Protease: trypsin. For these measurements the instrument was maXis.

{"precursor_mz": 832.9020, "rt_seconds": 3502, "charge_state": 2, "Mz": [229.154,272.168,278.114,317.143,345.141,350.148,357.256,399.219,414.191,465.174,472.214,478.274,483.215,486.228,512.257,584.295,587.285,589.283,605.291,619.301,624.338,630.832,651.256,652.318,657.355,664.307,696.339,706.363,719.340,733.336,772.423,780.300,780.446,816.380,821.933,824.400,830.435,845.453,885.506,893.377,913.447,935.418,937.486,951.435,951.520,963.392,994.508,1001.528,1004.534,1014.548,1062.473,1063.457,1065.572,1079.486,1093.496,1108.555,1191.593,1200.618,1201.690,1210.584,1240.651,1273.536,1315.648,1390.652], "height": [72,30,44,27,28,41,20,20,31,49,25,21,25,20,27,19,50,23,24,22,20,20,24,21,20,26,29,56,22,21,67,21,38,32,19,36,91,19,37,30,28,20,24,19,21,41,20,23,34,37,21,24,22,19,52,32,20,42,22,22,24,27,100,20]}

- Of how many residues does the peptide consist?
  The peptide has 13 residues.

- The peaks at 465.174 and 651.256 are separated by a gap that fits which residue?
  The distance between the peaks is 186.082, which fits the residue mass of tryptophan (W), 186.079.

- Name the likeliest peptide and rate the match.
  YWDWELANETKPL
Probability correct: 99%

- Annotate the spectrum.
  y11 1315.648, y2 229.154, y7 772.423, b3 465.174, y10 1200.618, b2 350.148, y8 885.506, y9 1014.548, p-17^2 824.400, b6 893.377, int(NET) 345.141, b4 651.256, b5 780.300, y3 357.256

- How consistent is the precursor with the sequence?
  Calculation gives m/z 832.9014, hence an error of +0.7 ppm.

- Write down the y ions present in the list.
  y2, y3, y7, y8, y9, y10 and y11.

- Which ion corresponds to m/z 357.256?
  Ion: y3. m/z: 357.256. Corresponds to the last 3 residues (KPL), charge 1+.

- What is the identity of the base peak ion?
  m/z 1315.648 is assigned as y11, that is, the last 11 residues (DWELANETKPL), charge 1+.